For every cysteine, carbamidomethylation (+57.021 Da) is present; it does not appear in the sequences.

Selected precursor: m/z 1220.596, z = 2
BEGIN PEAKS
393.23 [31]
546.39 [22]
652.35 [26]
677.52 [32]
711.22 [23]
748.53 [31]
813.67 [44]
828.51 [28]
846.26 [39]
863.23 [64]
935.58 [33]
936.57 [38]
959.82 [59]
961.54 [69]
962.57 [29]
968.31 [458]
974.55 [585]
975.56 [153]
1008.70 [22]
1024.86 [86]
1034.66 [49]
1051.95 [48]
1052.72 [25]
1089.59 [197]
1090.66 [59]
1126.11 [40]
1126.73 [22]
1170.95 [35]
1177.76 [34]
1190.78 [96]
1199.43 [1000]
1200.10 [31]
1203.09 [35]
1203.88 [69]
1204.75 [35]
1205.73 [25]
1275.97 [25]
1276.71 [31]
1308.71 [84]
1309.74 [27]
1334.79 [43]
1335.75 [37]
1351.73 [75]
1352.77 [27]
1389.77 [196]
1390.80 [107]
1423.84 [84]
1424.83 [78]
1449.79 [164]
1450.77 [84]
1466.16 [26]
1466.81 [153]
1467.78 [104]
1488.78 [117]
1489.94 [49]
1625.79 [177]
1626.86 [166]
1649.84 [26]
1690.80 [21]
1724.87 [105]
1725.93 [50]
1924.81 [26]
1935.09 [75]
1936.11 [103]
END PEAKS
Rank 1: [+43.0058]-GYEIPIVHVNADDPEACLSAVK
Conf.: 80%
Precursor neutral mass: 2439.177 Da
Ion assignments: 393.23 = b3; 677.52 = y6; 748.53 = y7; 813.67 = y15(2+); 968.31 = y18(2+); 974.55 = y9; 975.56 = y9 isotope; 1024.86 = y19(2+); 1089.59 = y10; 1090.66 = y10 isotope; 1334.79 = b12-17; 1335.75 = b12-17 isotope; 1351.73 = b12; 1352.77 = b12 isotope; 1389.77 = y13; 1390.80 = y13 isotope; 1449.79 = b13-17; 1450.77 = b13-17 isotope; 1466.81 = b13; 1467.78 = b13 isotope; 1488.78 = y14; 1489.94 = y14 isotope; 1625.79 = y15; 1626.86 = y15 isotope; 1724.87 = y16; 1725.93 = y16 isotope; 1935.09 = y18; 1936.11 = y18 isotope

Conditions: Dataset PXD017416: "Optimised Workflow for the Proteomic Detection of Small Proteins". organism=Bacillus subtilis subsp. subtilis str. 168. Experimental condition: strain: 168 trp+; material: cells; extract: Lys-C digest; method: LTQ Orbitrap Elite, CID. For these spectra the fragmentation method was CID. Fragment m/z values are accurate only to about 0.5.